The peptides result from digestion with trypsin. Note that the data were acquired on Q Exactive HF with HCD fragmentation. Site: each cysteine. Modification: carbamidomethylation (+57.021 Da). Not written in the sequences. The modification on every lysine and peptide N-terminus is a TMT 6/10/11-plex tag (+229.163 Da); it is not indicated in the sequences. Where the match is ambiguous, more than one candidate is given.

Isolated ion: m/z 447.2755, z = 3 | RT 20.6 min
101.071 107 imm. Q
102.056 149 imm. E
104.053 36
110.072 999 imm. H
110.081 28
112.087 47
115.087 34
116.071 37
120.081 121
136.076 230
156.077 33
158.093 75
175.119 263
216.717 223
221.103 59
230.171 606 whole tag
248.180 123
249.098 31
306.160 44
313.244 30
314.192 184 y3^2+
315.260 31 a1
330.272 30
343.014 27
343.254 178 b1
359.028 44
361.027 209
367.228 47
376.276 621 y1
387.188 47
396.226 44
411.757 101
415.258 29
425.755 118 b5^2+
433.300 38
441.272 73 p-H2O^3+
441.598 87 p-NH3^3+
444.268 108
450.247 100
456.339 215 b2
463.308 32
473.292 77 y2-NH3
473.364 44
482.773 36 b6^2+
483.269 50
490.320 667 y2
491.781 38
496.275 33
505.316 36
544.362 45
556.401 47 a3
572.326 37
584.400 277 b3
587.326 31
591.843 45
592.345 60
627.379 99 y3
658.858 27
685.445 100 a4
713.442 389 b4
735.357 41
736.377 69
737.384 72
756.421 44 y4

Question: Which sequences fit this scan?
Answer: LLQEHNK
ID confidence: almost certain
Other possibilities: none in contention

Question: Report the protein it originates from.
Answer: Optineurin (Optn, Q8R5M4), residues 400 to 406 (other genes whose proteins hold it: 3).

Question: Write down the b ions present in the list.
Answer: b1, b2, b3, b4, b5 and b6.

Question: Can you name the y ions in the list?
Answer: y1, y2, y3 and y4.